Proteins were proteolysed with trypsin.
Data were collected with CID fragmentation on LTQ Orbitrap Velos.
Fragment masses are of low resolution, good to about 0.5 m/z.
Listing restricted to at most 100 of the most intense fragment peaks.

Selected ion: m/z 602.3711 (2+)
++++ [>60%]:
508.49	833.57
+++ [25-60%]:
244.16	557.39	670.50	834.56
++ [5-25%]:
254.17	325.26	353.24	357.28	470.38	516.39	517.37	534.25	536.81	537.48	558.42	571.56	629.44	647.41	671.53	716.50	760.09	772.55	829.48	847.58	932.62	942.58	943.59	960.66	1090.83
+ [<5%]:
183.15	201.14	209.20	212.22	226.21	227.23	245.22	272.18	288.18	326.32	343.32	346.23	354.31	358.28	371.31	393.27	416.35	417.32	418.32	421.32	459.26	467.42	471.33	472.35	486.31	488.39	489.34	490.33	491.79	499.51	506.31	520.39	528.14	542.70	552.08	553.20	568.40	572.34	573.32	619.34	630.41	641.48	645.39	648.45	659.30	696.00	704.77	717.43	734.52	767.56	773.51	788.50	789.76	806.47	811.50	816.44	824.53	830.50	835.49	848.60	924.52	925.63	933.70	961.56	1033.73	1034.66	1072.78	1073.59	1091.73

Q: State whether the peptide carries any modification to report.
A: Modifications to report: none.

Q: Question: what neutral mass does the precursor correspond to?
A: Evaluating 2 × (m/z − 1.00728) gives 1202.728 Da.

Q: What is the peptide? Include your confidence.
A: IGTVYLSIIPK (99%)

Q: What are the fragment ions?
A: 226.21 -> y(2)-H2O | 244.16 -> y(2) or a(3) | 254.17 -> b(3)-H2O | 272.18 -> b(3) | 343.32 -> a(4) | 353.24 -> b(4)-H2O | 354.31 -> b(4)-H2O iso1 | 357.28 -> y(3) | 358.28 -> y(3) iso1 | 371.31 -> b(4) | 417.32 -> y(7)++ | 470.38 -> y(4) | 471.33 -> y(4) iso1 | 506.31 -> a(5) | 508.49 -> y(9)-H2O++ | 516.39 -> b(5)-H2O | 534.25 -> b(5) | 557.39 -> y(5) | 558.42 -> y(5) iso1 | 629.44 -> b(6)-H2O | 630.41 -> b(6)-H2O iso1 | 647.41 -> b(6) | 648.45 -> b(6) iso1 | 670.50 -> y(6) | 671.53 -> y(6) iso1 | 716.50 -> b(7)-H2O | 717.43 -> b(7)-H2O iso1 | 829.48 -> b(8)-H2O | 830.50 -> b(8)-H2O iso1 | 833.57 -> y(7) | 834.56 -> y(7) iso1 | 847.58 -> b(8) | 848.60 -> b(8) iso1 | 932.62 -> y(8) | 933.70 -> y(8) iso1 | 942.58 -> b(9)-H2O | 943.59 -> b(9)-H2O iso1 | 960.66 -> b(9) | 961.56 -> b(9) iso1 | 1033.73 -> y(9) | 1034.66 -> y(9) iso1 | 1090.83 -> y(10) | 1091.73 -> y(10) iso1